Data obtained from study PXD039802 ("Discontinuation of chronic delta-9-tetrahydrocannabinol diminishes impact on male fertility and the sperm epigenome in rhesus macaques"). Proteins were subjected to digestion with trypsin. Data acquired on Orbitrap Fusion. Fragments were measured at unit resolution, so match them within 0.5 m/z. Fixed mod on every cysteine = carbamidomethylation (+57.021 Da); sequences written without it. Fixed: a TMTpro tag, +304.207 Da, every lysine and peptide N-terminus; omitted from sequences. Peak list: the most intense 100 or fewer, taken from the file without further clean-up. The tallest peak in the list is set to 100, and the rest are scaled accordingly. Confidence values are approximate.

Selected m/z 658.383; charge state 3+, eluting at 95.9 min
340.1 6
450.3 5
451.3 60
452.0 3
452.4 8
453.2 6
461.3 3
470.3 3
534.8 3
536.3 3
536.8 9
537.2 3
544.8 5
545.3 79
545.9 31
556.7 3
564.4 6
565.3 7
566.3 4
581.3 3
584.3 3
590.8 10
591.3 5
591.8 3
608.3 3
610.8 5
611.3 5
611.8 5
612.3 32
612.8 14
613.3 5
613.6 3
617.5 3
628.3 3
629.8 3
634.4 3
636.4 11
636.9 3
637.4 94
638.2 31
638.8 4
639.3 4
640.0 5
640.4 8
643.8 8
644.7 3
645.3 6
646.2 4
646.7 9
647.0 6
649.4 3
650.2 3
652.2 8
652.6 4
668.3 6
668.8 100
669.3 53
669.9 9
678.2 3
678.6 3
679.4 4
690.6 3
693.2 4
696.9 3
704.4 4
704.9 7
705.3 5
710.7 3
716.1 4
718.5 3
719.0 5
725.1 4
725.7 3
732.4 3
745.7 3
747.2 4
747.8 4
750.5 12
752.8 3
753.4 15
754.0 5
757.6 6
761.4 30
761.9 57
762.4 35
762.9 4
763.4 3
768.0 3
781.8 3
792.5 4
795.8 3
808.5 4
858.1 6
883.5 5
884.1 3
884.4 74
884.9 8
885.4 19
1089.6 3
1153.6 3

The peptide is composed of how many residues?
The peptide has 11 residues.

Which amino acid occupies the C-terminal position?
K = lysine.

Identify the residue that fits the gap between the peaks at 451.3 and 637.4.
Here the gap is 186.1, a match for tryptophan (W) with its residue mass of 186.1.

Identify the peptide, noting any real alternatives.
- TAYLMPNQLWK	fairly confident, 95%

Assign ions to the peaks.
451.3	y1
545.3	y6++
612.3	a3 or b8++
637.4	y2
638.2	y2 isotope
640.4	b3
668.8	b9++
750.5	y3
753.4	b4
761.9	b10++
884.4	b5
1089.6	y6

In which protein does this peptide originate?
Uncharacterized protein (A0A5F7ZX84), residues 66 to 76; number of other genes with the same peptide: 3.

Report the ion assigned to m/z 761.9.
At m/z 761.9: b10++, corresponding to the first 10 residues (TAYLMPNQLW), charge 2+.

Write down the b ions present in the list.
b3, b4, b5, b9 and b10.